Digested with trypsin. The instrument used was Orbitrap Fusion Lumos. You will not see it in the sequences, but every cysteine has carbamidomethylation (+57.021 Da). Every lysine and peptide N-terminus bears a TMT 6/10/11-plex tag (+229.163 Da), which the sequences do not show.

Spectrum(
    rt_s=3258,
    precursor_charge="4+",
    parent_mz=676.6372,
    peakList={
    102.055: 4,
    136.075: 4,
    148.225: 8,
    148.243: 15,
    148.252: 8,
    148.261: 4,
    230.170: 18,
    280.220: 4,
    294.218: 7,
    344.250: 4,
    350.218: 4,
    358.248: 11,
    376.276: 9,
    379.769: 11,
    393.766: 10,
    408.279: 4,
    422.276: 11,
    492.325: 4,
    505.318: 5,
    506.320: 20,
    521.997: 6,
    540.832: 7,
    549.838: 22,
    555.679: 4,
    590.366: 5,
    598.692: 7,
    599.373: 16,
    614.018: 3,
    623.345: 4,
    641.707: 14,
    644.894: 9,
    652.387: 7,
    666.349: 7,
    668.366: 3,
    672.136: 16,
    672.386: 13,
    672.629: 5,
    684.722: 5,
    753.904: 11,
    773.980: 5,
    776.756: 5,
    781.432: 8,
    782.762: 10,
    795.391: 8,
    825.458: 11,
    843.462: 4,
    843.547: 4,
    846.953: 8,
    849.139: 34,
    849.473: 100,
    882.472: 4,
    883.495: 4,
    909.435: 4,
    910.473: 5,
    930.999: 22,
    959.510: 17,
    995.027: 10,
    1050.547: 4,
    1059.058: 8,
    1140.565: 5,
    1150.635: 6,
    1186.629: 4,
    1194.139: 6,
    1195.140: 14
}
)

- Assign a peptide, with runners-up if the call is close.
  KQAGPASVPLRTEEEFEK
Assignment confidence: 99%

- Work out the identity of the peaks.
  {"y1": 376.276, "y2": 505.318, "y3": 652.387, "y4": 781.432, "y5": 910.473, "y7": 1140.565, "y10++": 753.904, "y12++": 846.953, "y13++": 882.472, "y14++": 930.999, "y15++": 959.510, "y16++": 995.027, "y17++": 1059.058, "b1++": 294.218, "b2++": 358.248, "b3++": 393.766, "b4": 843.547, "b4++": 422.276, "b6++": 506.320, "b7++": 549.838, "b8++": 599.373, "b11+++": 521.997, "b12+++": 555.679, "b13+++": 598.692, "b14+++": 641.707, "b15+++": 684.722, "b17+++": 776.756, "y17-NH3++": 1050.547, "b7-H2O++": 540.832, "b8-H2O++": 590.366, "b11-NH3++": 773.980, "precursor-H2O++++": 672.136, "precursor-NH3++++": 672.386, "imm E": 102.055, "whole tag": 230.170}

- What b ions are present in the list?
  b1, b2, b3, b4, b6, b7, b8, b11, b12, b13, b14, b15 and b17.